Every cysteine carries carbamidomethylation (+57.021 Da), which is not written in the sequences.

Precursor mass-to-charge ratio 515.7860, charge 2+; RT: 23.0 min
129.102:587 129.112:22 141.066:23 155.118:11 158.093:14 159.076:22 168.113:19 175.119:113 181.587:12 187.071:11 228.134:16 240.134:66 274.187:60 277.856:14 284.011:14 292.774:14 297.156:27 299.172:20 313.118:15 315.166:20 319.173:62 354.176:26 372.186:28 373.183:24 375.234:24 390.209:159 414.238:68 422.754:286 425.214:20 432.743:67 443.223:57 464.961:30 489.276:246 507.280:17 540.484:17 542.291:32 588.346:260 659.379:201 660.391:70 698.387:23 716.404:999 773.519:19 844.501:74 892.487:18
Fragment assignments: 175.12: y1 | 319.17: y3 | 390.21: y4 | 489.28: y5 | 588.35: y6 | 659.38: y7 | 716.40: y8 | 844.50: y9 | 422.75: y9++ | 187.07: b2 | 315.17: b3 | 372.19: b4 | 443.22: b5 | 542.29: b6 | 158.09: y1-NH3 | 373.18: y4-NH3 | 698.39: y8-H2O | 414.24: y9-NH3++ | 297.16: b3-H2O | 354.18: b4-H2O | 425.21: b5-H2O | 159.08: a2 | 228.13: int. GAV | 129.11: immonium R
ID: GEKGAVVAGSR
Match probability: 0.99
Mods: none; Theoretical neutral mass: 1029.5567 Da; Precursor mass error: +0.7 ppm; Explained intensity: 72%; Backbone bonds with an ion: 8 of 10; From protein: Serine--tRNA ligase, cytoplasmic (SARS1, P49591); Organism: Homo sapiens; Neutral mass: 1029.557 Da; Residues the ladder does not order: G1-E2, G9-S10

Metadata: The sample was prepared from Homo sapiens. Which fragmentation method? HCD.